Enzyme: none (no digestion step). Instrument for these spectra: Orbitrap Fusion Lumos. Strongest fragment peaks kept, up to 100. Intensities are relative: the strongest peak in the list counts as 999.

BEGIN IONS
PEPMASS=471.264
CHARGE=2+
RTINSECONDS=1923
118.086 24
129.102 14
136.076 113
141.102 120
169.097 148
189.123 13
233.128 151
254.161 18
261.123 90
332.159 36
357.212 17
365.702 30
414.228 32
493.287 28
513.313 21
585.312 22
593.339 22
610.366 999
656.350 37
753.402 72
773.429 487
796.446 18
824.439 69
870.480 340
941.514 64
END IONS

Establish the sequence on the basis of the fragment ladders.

The precursor has m/z 471.264 and charge 2+, which gives a neutral mass of 940.513 Da.

y ladder, starting at 19.018 for water plus a proton, read from the C-terminus:
y1 118.086: +99.068 = V
y2 189.123: +71.037 = A
y4 357.212: +168.089 = tentatively A + P, order unknown
y5 513.313: +156.101 = R
y6 610.366: +97.053 = P
y7 773.429: +163.063 = Y
y8 870.480: +97.051 = P
Going from the last y ion to the whole peptide (MH+): 71.04 = A

From the N-terminus, the b series, with one proton (1.007) as its origin:
b2 169.097: +168.090 = tentatively A + P, order unknown
b3 332.159: +163.062 = Y
b5 585.312: +253.153 = tentatively P + R, order unknown
b7 753.402: +168.090 = tentatively A + P, order unknown
b8 824.439: +71.037 = A
Subtract the last b ion from the whole peptide (MH+, less water): 99.07 = V

Reading, N- to C-terminus: APYPR<168.090>AV (unresolved stretches are given as masses).

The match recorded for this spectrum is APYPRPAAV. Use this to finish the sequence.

168.090 Da is PA, whose residues add up to 168.090.
The peptide's calculated mass is 940.513 Da.

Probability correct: 99%
Peak annotations: 118.086 (y1+); 136.076 (Y immonium); 141.102 (a2+); 169.097 (b2+); 189.123 (y2+); 233.128 (internal PY-CO); 254.161 (internal PR); 261.123 (internal PY); 332.159 (b3+); 357.212 (y4+); 493.287 (internal PRPAA); 513.313 (y5+); 585.312 (b5+); 593.339 (y6-NH3+); 610.366 (y6+); 753.402 (b7+); 773.429 (y7+); 796.446 (a8+); 824.439 (b8+); 870.480 (y8+); 941.514 (prec+)